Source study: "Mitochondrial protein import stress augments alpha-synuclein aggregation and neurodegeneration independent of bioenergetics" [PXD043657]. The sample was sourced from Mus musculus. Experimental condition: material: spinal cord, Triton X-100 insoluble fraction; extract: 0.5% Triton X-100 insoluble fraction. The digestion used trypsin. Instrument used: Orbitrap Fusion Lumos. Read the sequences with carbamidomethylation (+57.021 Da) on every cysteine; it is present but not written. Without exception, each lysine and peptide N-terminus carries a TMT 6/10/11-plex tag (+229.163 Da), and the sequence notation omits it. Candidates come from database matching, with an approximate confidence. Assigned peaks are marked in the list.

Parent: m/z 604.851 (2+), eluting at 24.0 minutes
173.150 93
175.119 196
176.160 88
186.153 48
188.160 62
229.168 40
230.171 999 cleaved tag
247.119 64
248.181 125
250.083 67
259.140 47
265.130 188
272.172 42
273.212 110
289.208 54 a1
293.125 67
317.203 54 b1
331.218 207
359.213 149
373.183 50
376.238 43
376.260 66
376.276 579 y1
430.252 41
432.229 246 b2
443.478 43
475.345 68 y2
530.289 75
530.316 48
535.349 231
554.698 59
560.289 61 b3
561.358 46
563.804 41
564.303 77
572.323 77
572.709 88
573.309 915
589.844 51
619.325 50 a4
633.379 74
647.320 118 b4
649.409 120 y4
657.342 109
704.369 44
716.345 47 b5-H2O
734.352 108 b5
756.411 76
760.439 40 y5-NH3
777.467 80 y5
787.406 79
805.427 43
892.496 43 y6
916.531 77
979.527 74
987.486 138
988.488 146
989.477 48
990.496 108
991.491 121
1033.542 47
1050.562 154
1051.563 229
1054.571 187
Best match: SDQSSVK, 99%
Modifications: only the fixed ones
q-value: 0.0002
From protein: 3'-5' RNA helicase YTHDC2 (Ythdc2, B2RR83)
Organism: Mus musculus